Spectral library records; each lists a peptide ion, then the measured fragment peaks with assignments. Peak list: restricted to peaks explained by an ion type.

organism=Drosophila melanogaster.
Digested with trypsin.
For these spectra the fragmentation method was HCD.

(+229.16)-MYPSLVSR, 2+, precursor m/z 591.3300
112.087 13 immonium R-NH3
136.076 28 immonium Y
157.097 7 internal PS-CO
158.093 20 y1-NH3
167.082 7 internal PS-H2O
175.119 61 y1
185.092 13 internal PS
201.124 5 internal SL
230.170 100 whole tag
245.125 23 y2-NH3
262.151 13 y2
280.166 12 internal PSL-H2O
298.177 23 internal PSL
330.145 6 internal YPS-H2O
333.217 22 a1
344.194 6 y3-NH3
348.156 10 internal YPS
361.211 48 b1
397.245 16 internal PSLV
474.304 6 y4
496.280 14 a2
524.275 51 b2
561.338 4 y5
582.328 7 p-H2O^2
621.329 4 b3
640.377 7 y6-H2O
641.362 10 y6-NH3
658.390 38 y6
680.367 7 a4
690.350 13 b4-H2O
708.360 55 b4
793.451 20 a5
803.436 8 b5-H2O
821.449 56 b5
920.514 6 b6
Assignment confidence: almost certain

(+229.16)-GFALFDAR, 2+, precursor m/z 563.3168
112.087 6 immonium R-NH3
120.081 43 immonium F
157.109 3 y1-H2O
158.093 16 y1-NH3
159.077 3 internal DA-CO
175.119 39 y1
187.072 2 internal DA
229.130 10 y2-NH3
230.170 35 whole tag
246.157 100 y2
263.103 3 internal FD
287.192 9 b1
332.196 3 internal FAL
406.266 10 a2
434.261 18 b2
477.304 5 a3
491.227 3 y4-NH3
505.298 29 b3
590.388 6 a4
618.382 23 b4
621.336 2 y5
692.375 3 y6
765.453 5 b5
880.479 20 b6
Assignment confidence: almost certain

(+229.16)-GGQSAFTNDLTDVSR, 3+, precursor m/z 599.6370
112.087 4 immonium R-NH3
120.081 100 immonium F
158.093 7 y1-NH3
175.119 26 y1
230.171 32 whole tag
245.125 5 y2-NH3
331.126 4 internal TND
344.214 12 b2
361.221 16 y3
444.278 4 a3
472.273 14 b3
476.248 5 y4
531.310 8 a4
541.295 14 b4-H2O
559.306 28 b4
577.295 14 y5
602.347 16 a5
630.342 32 b5
690.379 13 y6
749.416 4 a6
777.411 6 b6
805.407 7 y7
919.453 7 y8
1020.498 5 y9
Assignment confidence: almost certain

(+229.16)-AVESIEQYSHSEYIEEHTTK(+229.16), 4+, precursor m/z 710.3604
110.072 100 immonium H
136.076 38 immonium Y
197.104 5 internal SH-CO
217.082 5 internal ES
225.099 12 internal SH
230.170 31 whole tag
267.109 5 internal EH
301.208 7 b1
349.214 7 y4-H2O^2
376.276 27 y1
380.146 4 internal SEY
400.277 6 b2
477.325 24 y2
529.320 16 b3
560.364 4 y3-H2O
578.373 29 y3
588.358 5 a4
598.341 8 b4-H2O
616.352 32 b4
701.442 6 a5
715.432 9 y4
729.437 16 b5
795.387 5 b12^2
844.477 4 y5
858.478 18 b6
973.519 5 y6
986.539 11 b7
1236.635 4 b9
Assignment confidence: almost certain

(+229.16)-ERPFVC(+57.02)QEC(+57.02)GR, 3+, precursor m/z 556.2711
112.087 46 immonium R-NH3
120.081 35 immonium F
133.043 53 immonium C(cam)
158.093 48 y1-NH3
175.119 94 y1
230.171 84 whole tag
232.141 22 y2
298.175 20 b3-NH3^2
331.218 14 a1
359.214 28 b1
375.145 19 y3-NH3
392.172 35 y3
418.141 14 internal C(+57.02)QE
498.289 100 b2-NH3
509.771 22 b6^2
521.215 26 y4
573.800 22 b7^2
632.247 25 y5-NH3
638.323 26 b8^2
649.273 28 y5
742.410 45 b4-NH3
792.279 17 y6-NH3
809.304 70 y6
841.479 15 b5-NH3
908.374 23 y7
1152.494 43 y9
Assignment confidence: almost certain

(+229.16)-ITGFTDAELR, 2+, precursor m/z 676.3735
120.081 30 immonium F
158.092 22 y1-NH3
175.119 49 y1
230.170 100 whole tag
271.176 13 y2-NH3
288.203 29 y2
315.260 17 a1
343.254 12 b1
488.282 22 y4
501.322 11 b3
648.392 12 b4
864.466 21 b6
Assignment confidence: almost certain